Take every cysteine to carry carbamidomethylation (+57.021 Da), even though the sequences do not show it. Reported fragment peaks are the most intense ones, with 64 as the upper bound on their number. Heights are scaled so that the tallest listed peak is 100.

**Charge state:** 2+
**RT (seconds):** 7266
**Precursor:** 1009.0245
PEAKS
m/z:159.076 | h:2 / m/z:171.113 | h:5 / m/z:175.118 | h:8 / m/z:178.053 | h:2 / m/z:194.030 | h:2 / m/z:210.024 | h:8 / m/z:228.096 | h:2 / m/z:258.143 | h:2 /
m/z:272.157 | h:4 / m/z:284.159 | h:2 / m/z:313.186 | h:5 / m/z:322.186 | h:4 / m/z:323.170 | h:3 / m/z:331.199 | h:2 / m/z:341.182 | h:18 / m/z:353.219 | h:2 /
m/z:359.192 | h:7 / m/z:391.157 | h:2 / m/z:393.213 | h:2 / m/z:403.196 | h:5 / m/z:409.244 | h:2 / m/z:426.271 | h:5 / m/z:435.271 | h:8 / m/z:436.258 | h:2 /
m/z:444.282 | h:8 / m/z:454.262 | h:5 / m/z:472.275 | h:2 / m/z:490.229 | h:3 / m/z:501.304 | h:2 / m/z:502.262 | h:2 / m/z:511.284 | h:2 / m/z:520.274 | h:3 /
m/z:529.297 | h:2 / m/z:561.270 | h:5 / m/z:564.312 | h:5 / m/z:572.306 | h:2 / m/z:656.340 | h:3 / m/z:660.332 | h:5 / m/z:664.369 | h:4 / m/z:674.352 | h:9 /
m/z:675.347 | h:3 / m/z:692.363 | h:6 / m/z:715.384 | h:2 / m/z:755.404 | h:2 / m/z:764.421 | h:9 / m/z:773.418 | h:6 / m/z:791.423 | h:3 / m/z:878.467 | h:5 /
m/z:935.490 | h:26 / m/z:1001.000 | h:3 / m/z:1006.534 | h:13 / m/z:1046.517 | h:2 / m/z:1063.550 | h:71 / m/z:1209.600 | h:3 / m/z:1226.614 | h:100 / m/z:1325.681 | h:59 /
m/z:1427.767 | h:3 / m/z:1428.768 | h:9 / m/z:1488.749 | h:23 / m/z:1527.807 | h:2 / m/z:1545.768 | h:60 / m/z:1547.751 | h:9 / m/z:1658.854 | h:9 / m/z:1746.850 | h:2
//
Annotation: 175.118 is y1 +R; 322.186 is y2 +F; 435.271 is y3 +L; 564.312 is y4 +E; 764.421 is y6 +SL; 878.467 is y7 +N; 935.490 is y8 +G; 1006.534 is y9 +A; 1063.550 is y10 +G; 1226.614 is y11 +Y; 1325.681 is y12 +V; 1488.749 is y13 +Y; 1545.768 is y14 +G; 1658.854 is y15 +L; 171.113 is b2 +LG; 272.157 is b3 +T; 359.192 is b4 +S; 472.275 is b5 +L; 529.297 is b6 +G; 692.363 is b7 +Y; 791.423 is b8 +V; 1046.517 is y10-NH3; 341.182 is b4-H2O; 454.262 is b5-H2O; 511.284 is b6-H2O; 674.352 is b7-H2O; 773.418 is b8-H2O; 331.199 is a4; 444.282 is a5; 501.304 is a6; 664.369 is a7; 159.076 is int(GT); 258.143 is int(SLG)
Sequence: LGTSLGYVYGAGNSLELFR [99%]
Bonds covered: 16 of 18
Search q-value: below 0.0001
Species: Pseudomonas aeruginosa
Measured neutral mass: 2016.034 Da

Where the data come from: organism=Pseudomonas aeruginosa PAO1. Recorded for this sample: strain: PAO1; material: cell lysate; medium: iron-starvation medium. The digesting enzyme was trypsin. Instrument | Q Exactive.